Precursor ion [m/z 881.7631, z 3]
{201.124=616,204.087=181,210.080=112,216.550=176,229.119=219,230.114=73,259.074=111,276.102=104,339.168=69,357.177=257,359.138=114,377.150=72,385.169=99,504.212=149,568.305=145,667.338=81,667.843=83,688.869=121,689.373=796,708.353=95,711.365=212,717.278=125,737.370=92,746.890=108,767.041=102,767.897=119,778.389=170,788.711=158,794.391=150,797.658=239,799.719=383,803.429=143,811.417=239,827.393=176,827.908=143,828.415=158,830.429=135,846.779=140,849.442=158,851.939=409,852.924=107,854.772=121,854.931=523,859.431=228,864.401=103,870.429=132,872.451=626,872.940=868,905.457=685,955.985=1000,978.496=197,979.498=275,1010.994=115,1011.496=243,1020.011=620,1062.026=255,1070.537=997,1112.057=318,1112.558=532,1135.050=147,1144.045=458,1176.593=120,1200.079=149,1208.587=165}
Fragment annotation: y10 = 1176.593; y12++ = 667.843; y13++ = 711.365; y14++ = 767.897; y15++ = 811.417; y16++ = 854.931; y17++ = 905.457; y18++ = 955.985; y19++ = 1020.011; y20++ = 1070.537; y21++ = 1144.045; b2 = 229.119; b3 = 357.177; b4 = 504.212; y19-H2O++ = 1010.994; y19-NH3++ = 1011.496; y20-NH3++ = 1062.026; y21-CH4SO++ = 1112.057; y21-H2O++ = 1135.050; b3-H2O = 339.168; a2 = 201.124; TQ internal = 230.114; QM(+15.99) internal = 276.102; QM(+15.99)T-H2O internal = 359.138; QM(+15.99)T internal = 377.150; y21-CH4SO++ iso1 = 1112.558
Call: DIQM(+15.99)TQTTSSLSASLGDRVTISC(+57.02)R (prob. 0.99)
Chemical formula: C105H183N33O42S2; Precursor mass error: +1.3 ppm; Cleavages seen: 12 of 23; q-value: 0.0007; Precursor neutral mass: 2642.267 Da; Order not shown by the fragments: D1-I2, A13-S14, L15-R24

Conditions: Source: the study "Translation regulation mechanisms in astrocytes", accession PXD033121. Taxonomy: Mus musculus. Cleavage enzyme: trypsin. The peptide ions were fragmented by HCD; the mass spectrometer was Q Exactive HF.